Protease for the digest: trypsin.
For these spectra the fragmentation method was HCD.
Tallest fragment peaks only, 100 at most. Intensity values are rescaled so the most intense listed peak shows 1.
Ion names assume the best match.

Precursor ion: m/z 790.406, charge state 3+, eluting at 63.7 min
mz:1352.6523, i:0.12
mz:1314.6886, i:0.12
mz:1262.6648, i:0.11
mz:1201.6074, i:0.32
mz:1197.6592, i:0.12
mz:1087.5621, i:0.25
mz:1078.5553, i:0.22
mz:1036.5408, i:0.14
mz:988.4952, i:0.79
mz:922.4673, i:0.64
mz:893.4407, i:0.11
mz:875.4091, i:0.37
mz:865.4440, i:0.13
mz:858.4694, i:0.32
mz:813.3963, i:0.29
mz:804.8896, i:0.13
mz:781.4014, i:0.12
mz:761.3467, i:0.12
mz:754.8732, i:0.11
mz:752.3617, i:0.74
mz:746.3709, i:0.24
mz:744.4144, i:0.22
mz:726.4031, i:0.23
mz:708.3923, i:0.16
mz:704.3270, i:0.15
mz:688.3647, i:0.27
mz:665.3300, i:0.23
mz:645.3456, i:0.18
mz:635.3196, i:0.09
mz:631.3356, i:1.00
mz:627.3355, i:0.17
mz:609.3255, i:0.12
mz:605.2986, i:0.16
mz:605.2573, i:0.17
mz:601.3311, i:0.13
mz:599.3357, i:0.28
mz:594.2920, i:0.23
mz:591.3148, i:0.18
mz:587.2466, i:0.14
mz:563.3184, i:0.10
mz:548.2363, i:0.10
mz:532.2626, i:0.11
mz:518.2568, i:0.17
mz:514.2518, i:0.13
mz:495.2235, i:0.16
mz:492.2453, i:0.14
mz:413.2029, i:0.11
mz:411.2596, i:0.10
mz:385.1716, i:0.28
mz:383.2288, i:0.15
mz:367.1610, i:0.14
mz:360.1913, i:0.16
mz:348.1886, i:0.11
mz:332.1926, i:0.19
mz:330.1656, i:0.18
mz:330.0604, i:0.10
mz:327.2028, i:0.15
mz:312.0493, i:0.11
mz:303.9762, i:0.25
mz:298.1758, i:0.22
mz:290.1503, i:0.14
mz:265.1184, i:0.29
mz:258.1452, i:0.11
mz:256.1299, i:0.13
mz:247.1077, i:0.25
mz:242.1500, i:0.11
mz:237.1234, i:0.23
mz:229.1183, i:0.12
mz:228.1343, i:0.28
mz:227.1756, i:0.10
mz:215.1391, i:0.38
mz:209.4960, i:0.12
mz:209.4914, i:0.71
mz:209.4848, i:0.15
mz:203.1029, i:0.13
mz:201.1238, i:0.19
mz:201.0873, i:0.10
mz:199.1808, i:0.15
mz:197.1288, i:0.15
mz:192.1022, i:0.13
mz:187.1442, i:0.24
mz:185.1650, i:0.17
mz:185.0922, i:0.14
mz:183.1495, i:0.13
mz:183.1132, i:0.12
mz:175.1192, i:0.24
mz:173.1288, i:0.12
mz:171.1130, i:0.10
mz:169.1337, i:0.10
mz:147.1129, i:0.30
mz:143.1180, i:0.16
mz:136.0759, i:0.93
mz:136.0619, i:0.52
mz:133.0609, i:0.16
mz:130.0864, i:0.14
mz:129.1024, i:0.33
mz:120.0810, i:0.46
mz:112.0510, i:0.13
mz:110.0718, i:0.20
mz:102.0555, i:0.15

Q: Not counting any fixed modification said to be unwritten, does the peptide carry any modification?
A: Yes - oxidation on M20.

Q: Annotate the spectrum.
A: 102.0555: Imm-E; 129.1024: y1-18; 130.0864: y1-17; 136.0759: Imm-Y; 147.1129: y1; 185.0922: b2-18; 203.1029: b2; 256.1299: internal-PGT; 258.1452: internal-GIS; 298.1758: b3-18; 327.2028: internal-GVGI; 330.1656: internal-LTD; 348.1886: y3; 385.1716: internal-PGTE; 495.2235: y4; 514.2518: b5-18; 532.2626: b5; 548.2363: internal-PGTEY; 594.2920: y5; 601.3311: y6-64; 605.2573: internal-PGTEYG; 627.3355: b6-18; 645.3456: b6; 665.3300: y6; 688.3647: y7-64; 726.4031: b7-18; 744.4144: b7; 752.3617: y7; 781.4014: y16-64^2; 804.8896: y16-17^2; 813.3963: y16^2; 858.4694: y9-64; 865.4440: y8; 922.4673: y9; 1078.5553: y11; 1352.6523: y13-18

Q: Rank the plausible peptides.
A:
1. TTLTDLVPGTEYGVGISAVM(ox)NSK 0.99

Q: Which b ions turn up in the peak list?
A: b2, b5, b6 and b7.

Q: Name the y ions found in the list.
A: y1, y3, y4, y5, y6, y7, y8, y9, y11 and y16.